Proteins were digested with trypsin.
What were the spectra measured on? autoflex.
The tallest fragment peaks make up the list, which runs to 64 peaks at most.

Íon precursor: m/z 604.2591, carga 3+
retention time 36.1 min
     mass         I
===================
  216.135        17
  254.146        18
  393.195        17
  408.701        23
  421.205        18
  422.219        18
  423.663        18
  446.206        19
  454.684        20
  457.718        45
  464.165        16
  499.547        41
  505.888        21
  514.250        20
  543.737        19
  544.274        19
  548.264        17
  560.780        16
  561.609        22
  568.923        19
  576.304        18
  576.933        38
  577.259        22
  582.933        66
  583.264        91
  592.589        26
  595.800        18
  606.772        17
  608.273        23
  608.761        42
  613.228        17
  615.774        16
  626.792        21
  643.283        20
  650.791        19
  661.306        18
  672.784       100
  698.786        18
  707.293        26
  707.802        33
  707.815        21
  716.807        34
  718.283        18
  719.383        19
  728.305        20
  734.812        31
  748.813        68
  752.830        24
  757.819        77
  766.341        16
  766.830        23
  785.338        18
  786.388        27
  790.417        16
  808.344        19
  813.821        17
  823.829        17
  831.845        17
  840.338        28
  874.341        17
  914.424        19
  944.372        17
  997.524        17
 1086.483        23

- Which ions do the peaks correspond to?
  y7: 840.338
b2: 216.135
b7(2+): 393.195
b8: 914.424
b8(2+): 457.718
b10: 1086.483
b10(2+): 543.737
b11(2+): 608.273
b12(2+): 672.784
b14(2+): 766.830
y6-CH4SO: 661.306
y6-H2O: 707.293
b13-NH3(2+): 707.802
b14-H2O(2+): 757.819
b15-NH3(2+): 831.845
precursor-CH4SO(3+): 582.933
precursor-CH4SO(3+) iso1: 583.264

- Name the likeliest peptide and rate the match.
  SKDHFGLEGDEESTM[+15.9949]L, 99%